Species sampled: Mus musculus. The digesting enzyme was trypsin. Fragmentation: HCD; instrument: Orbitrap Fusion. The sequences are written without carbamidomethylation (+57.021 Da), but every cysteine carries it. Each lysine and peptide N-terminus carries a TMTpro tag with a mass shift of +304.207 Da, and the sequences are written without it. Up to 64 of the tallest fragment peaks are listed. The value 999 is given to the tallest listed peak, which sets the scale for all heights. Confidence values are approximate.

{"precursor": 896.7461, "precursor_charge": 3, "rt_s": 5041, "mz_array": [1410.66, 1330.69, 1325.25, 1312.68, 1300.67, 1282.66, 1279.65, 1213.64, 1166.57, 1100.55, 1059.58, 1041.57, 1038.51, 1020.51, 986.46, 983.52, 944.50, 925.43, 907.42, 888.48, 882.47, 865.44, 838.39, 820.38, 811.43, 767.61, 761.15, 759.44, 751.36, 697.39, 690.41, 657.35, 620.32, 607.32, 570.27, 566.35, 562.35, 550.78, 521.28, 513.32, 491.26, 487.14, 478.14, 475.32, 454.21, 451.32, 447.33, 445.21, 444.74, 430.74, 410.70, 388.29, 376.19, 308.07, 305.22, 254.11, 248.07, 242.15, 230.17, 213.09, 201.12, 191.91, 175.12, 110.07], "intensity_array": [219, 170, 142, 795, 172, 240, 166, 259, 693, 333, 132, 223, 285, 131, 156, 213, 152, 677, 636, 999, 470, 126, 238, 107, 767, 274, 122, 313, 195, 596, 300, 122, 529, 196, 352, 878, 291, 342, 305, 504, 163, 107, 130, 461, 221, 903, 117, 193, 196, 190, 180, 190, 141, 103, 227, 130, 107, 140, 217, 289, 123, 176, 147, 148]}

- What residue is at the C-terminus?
  That is lysine (K).

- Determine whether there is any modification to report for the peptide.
  Yes. On the peptide: phosphorylation on S5 and oxidation on M12.

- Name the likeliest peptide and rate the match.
  GISQS(ph)EPDLSCM(ox)TANMDK (very strong, 99%)

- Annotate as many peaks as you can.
  201.12 (IS internal), 213.09 (PD internal), 248.07 (SC internal), 305.22 (whole tag), 308.07 (CM(ox) internal), 447.33 (a2+), 451.32 (y1+), 475.32 (b2+), 562.35 (b3+), 566.35 (y2+), 690.41 (b4+), 697.39 (y3+), 759.44 (b5-H3PO4+), 811.43 (y4+), 865.44 (y5-NH3+), 882.47 (y5+), 888.48 (b6-H3PO4+), 907.42 (y13-H2O++), 983.52 (y6+), 986.46 (b6+), 1100.55 (b8-H3PO4+), 1213.64 (b9-H3PO4+), 1300.67 (b10-H3PO4+)

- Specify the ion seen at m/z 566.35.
  At m/z 566.35: y2+, corresponding to the last 2 residues (DK), charge 1+.

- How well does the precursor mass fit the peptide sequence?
  From the calculated m/z, 896.7452, an error of +1.0 ppm follows.

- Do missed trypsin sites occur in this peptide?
  No missed sites.

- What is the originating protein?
  Voltage-dependent R-type calcium channel subunit alpha-1E (Cacna1e, Q61290), residues 1047 to 1064.